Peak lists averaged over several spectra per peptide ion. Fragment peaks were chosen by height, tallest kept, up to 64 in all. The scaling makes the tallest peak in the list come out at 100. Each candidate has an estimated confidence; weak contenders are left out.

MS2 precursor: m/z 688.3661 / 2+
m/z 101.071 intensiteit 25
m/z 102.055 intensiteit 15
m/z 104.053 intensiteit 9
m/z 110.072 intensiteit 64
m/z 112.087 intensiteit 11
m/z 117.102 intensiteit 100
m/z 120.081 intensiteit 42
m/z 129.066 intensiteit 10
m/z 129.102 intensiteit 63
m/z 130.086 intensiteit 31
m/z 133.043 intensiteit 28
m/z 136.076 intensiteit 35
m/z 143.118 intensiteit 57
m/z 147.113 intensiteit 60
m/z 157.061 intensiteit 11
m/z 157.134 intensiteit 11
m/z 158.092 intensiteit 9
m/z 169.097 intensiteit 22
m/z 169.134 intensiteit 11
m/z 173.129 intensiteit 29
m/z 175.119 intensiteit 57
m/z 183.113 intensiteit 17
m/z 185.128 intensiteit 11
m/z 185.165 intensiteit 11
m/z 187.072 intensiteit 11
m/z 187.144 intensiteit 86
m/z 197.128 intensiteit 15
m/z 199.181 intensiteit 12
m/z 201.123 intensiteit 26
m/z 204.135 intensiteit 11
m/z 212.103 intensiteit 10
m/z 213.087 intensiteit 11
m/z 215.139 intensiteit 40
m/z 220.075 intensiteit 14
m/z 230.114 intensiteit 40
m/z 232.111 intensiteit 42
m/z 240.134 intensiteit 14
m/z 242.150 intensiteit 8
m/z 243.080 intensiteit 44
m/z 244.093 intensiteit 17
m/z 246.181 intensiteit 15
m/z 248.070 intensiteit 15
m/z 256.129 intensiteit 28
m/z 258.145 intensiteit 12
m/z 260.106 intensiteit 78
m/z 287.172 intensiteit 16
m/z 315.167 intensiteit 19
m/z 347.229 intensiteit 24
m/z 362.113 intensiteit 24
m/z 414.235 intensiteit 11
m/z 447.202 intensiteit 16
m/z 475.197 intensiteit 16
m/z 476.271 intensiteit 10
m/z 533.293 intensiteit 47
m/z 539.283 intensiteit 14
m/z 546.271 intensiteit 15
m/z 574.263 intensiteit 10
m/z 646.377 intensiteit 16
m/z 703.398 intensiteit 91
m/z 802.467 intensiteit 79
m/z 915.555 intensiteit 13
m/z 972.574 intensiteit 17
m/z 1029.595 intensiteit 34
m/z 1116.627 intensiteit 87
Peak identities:
immonium E	102.055
y1-H2O	129.102
y1-NH3	130.086
immonium C(cam)	133.043
y1	147.113
a2	232.111
y2	246.181
b2	260.106
internal SGGI	315.167
y3	347.229
internal C[+57.0215]SGG	362.113
y4	476.271
y5	533.293
a6	546.271
b6	574.263
y6	646.377
y7	703.398
y8	802.467
y9	915.555
y10	972.574
y11	1029.595
y12	1116.627
Match: VC[+57.0215]SGGIVGLGETVK
Conf.: near certain
Elemental formula: C58H102N16O20S | Theoretical neutral mass: 1374.7177 Da | From protein: Biotin synthase (bioB, P12996) | Order taken from the database: V1-C2

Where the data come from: Derived from Escherichia coli. Fragmentation used: HCD.